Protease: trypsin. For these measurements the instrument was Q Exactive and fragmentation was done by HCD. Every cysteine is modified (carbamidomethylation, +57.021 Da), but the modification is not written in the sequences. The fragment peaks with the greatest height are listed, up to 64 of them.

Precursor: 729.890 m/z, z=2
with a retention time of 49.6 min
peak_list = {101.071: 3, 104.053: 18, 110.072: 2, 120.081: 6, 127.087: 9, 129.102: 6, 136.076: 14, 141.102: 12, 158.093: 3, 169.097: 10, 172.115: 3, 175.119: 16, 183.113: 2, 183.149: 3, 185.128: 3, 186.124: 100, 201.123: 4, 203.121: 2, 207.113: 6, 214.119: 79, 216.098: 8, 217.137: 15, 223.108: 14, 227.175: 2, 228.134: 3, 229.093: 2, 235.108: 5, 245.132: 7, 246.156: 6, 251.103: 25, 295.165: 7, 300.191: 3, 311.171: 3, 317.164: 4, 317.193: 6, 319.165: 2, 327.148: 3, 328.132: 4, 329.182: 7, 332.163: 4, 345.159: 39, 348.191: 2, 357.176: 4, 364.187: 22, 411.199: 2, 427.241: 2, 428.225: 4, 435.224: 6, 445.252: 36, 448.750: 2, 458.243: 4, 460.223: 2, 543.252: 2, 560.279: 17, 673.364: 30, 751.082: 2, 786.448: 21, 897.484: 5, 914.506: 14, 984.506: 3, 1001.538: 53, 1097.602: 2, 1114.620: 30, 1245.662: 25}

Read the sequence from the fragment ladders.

A precursor at m/z 729.890 with charge 2+ means a neutral mass of 1457.765 Da.

y ions in order from the C-terminus, measured from water plus a proton (19.018):
y1 175.119: +156.101 = R
y2 246.156: +71.037 = A
y3 317.193: +71.037 = A
y4 445.252: +128.059 = Q
y5 560.279: +115.027 = D
y6 673.364: +113.085 = L/I
y7 786.448: +113.084 = L/I
y8 914.506: +128.058 = Q
y9 1001.538: +87.032 = S
y10 1114.620: +113.082 = L/I
y11 1245.662: +131.042 = M
Step from the final y ion to the whole peptide (MH+): 213.11 = a gap (could be G + R, or N + V, in either order)

From the N-terminus, the b series, with one proton (1.007) as its origin:
b2 214.119: +213.112 = a gap (could be G + R, or N + V, in either order)
b3 345.159: +131.040 = M
b4 458.243: +113.084 = L/I

From these steps alone: <gap 213.112>MLSQLLDQAAR. I and L are not distinguished.

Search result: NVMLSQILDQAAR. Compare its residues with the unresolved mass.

NV weighs 213.111, for the gap of 213.112.
Its calculated mass is 1457.766 Da, and the precursor gives 1457.765.

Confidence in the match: very strong
Assignments:
* 175.119 = y1
* 246.156 = y2
* 317.193 = y3
* 445.252 = y4
* 560.279 = y5
* 673.364 = y6
* 786.448 = y7
* 914.506 = y8
* 1001.538 = y9
* 1114.620 = y10
* 1245.662 = y11
* 214.119 = b2
* 345.159 = b3
* 458.243 = b4
* 158.093 = y1-NH3
* 427.241 = y4-H2O
* 428.225 = y4-NH3
* 543.252 = y5-NH3
* 897.484 = y8-NH3
* 448.750 = y8-H2O 2+
* 984.506 = y9-NH3
* 1097.602 = y10-NH3
* 327.148 = b3-H2O
* 328.132 = b3-NH3
* 186.124 = a2
* 317.164 = a3
* 183.113 = int LS-H2O
* 201.123 = int LS
* 216.098 = int SQ
* 217.137 = int ML-CO
* 227.175 = int IL
* 245.132 = int ML
* 311.171 = int LSQ-H2O
* 329.182 = int LSQ
* 332.163 = int MLS
* 357.176 = int LDQ
* 460.223 = int MLSQ
* 101.071 = imm. Q
* 104.053 = imm. M